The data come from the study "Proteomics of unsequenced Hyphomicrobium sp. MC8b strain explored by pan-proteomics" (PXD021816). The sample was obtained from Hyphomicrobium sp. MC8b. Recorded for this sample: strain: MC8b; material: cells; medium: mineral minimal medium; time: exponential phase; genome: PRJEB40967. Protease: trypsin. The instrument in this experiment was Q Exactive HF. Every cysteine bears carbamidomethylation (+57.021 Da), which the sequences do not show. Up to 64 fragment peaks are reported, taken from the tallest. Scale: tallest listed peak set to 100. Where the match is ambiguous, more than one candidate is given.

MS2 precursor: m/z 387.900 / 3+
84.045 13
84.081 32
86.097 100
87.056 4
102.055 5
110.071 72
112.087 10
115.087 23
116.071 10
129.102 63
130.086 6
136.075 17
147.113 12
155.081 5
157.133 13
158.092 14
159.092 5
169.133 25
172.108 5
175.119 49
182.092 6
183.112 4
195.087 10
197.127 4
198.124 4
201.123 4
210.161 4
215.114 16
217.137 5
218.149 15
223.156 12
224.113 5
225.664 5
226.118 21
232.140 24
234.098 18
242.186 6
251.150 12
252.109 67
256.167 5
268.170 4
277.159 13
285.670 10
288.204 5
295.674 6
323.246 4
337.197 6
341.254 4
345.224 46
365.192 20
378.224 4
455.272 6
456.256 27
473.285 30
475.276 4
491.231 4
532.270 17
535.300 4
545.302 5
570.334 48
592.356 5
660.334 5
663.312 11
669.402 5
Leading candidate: GGHLKVPQIGR (99%)
Chemical formula: C51H88N18O13 | Calculated mass: 1160.6778 Da | Backbone bonds with an ion: 8 of 10 | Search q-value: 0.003 | Measured neutral mass: 1160.678 Da
Peak identities:
84.045 13 imm Q-NH3
84.081 32 imm K-NH3
86.097 100 imm L/I
87.056 4 a2
102.055 5 ?
110.071 72 imm H
112.087 10 imm R-NH3
115.087 23 ?
116.071 10 ?
129.102 63 ?
130.086 6 ?
136.075 17 ?
147.113 12 ?
155.081 5 ?
157.133 13 ?
158.092 14 y1-NH3
159.092 5 ?
169.133 25 internal-VP-CO
172.108 5 ?
175.119 49 y1
182.092 6 ?
183.112 4 ?
195.087 10 internal-GH
197.127 4 internal-VP
198.124 4 internal-PQ-CO
201.123 4 ?
210.161 4 ?
215.114 16 y2-NH3
217.137 5 ?
218.149 15 ?
223.156 12 internal-HL-CO
224.113 5 a3
225.664 5 ?
226.118 21 internal-PQ
232.140 24 y2
234.098 18 b3-H2O
242.186 6 internal-LK
251.150 12 internal-HL
252.109 67 b3
256.167 5 ?
268.170 4 ?
277.159 13 y5-NH3^2
285.670 10 y5^2
288.204 5 ?
295.674 6 ?
323.246 4 ?
337.197 6 a4
341.254 4 internal-LKV
345.224 46 y3
365.192 20 b4
378.224 4 ?
455.272 6 y4-H2O
456.256 27 y4-NH3
473.285 30 y4
475.276 4 b5-H2O
491.231 4 ?
532.270 17 ?
535.300 4 ?
545.302 5 ?
570.334 48 y5
592.356 5 b6
660.334 5 ?
663.312 11 ?
669.402 5 y6